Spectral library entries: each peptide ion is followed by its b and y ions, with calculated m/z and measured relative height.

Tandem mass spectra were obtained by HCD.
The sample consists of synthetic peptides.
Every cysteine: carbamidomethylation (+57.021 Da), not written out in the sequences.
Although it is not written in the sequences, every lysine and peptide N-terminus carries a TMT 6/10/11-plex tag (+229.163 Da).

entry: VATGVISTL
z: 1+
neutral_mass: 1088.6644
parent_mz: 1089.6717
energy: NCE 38
mz_values: [233.1496,320.1816,329.2386,400.2757,501.3234,558.3448,657.4133,770.4974,857.5294,958.5771]
intensity_values: [3,1,69,53,34,100,70,18,7,1]
ann: ["y2","y3","b1","b2","b3","b4","b5","b6","b7","b8"]

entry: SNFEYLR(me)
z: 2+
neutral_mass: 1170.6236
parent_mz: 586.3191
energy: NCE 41
mz_values: [189.1346,302.2187,317.2022,431.2452,465.2820,578.3136,594.3246,707.3562,741.3930,855.4359,870.4195,983.5035]
intensity_values: [100,6,14,29,14,25,3,50,3,3,13,2]
ann: ["y1","y2","b1","b2","y3","b3","y4","b4","y5","y6","b5","b6"]

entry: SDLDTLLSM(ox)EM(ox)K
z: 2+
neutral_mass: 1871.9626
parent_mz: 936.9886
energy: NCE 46
mz_values: [317.2022,376.2757,432.2292,545.3132,660.3402,761.3879,874.4719,987.5560,1074.5880]
intensity_values: [17,20,85,14,100,43,24,9,3]
ann: ["b1","y1","b2","b3","b4","b5","b6","b7","b8"]

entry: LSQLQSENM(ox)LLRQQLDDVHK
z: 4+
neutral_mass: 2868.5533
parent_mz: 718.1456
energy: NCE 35
mz_values: [257.1710,306.7052,343.2543,364.2186,376.2757,421.7321,430.2863,513.3347,558.3448,612.4031,671.4290,684.3833,727.4300,740.9253,797.4673,799.4875,829.9585,842.4570,886.5195,893.9878,928.0065,955.5410,958.0171,992.5278,1015.5621,1072.0726,1129.6051]
intensity_values: [100,39,18,14,100,4,7,68,57,14,36,7,11,7,7,18,4,18,11,4,7,4,7,4,14,4,21]
ann: ["y2(2+)","y3(2+)","b1","y4(2+)","y1","y5(2+)","b2","y2","b3","y3","b4","y9(2+)","y4","y10(2+)","y11(2+)","b5","b12(2+)","y5","b6","b13(2+)","y13(2+)","y6","b14(2+)","y14(2+)","b7","b16(2+)","b8"]